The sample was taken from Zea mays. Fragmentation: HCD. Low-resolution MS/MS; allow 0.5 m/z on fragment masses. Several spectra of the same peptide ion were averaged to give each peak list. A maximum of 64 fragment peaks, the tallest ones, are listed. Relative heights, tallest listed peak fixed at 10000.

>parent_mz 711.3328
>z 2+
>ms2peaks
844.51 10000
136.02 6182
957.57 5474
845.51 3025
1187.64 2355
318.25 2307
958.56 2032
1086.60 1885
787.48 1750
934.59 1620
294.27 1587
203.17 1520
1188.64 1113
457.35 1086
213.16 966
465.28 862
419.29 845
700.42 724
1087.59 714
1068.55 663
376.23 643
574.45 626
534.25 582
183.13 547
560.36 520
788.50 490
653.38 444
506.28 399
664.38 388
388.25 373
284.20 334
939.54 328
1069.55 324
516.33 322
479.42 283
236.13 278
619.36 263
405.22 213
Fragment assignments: 294.27 is y2 +FK; 457.35 is y3 +Y; 700.42 is y5 +EN; 787.48 is y6 +S; 844.51 is y7 +G; 957.57 is y8 +I; 479.42 is y8(2+); 1086.60 is y9 +E; 1187.64 is y10 +T; 465.28 is b4; 939.54 is y8-H2O; 1068.55 is y9-H2O; 318.25 is b3-H2O; 560.36 is b5-H2O; 136.02 is Y immonium; 788.50 is y6 13C; 845.51 is y7 13C; 958.56 is y8 13C; 1087.59 is y9 13C; 1188.64 is y10 13C
Best candidate: AYTEIGSENYFK (confidence 0.99)
Cleavages seen: 8 of 11
Order not shown by the fragments: A1-Y2, E8-N9, F11-K12